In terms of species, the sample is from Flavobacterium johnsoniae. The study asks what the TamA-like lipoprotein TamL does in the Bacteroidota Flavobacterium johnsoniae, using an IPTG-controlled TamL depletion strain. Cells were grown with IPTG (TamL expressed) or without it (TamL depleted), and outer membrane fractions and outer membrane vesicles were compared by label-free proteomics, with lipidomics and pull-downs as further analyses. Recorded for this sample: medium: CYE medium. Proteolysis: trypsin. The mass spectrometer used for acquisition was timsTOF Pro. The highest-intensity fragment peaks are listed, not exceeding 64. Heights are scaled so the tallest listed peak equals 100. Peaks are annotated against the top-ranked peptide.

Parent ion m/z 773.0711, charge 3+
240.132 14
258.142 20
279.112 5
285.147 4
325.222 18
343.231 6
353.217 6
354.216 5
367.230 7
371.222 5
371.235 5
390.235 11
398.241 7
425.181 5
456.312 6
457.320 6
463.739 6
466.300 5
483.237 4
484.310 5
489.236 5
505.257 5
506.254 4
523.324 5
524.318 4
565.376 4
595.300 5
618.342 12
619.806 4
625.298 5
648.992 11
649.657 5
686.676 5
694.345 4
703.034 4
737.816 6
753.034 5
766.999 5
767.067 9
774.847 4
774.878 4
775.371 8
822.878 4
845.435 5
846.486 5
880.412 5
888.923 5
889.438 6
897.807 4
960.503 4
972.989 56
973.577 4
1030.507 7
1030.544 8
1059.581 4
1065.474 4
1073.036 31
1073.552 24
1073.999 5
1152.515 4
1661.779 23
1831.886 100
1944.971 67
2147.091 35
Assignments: y3 = 390.235, int IGIN = 398.241, int NYF = 425.181, y4 = 505.257, y5 = 618.342, y13-NH3(2+) = 822.878, y8 = 960.503, y16(2+) = 972.989, y13 = 1661.779, y15 = 1831.886, y16 = 1944.971
Peptide: ATSLIGINYFNYDQVIDKDK (fairly confident, 90%)
Mods: none; Calculated monoisotopic mass: 2316.1638 Da; Precursor error: +11.9 ppm; Intensity explained: 43%; Backbone bonds with an ion: 7 of 19; Protein's organism: Flavobacterium johnsoniae; Measured neutral mass: 2316.191 Da; Residues whose order the peaks leave open: A1-L4, G6-I7, N8-Y12, D13-V15, K18-K20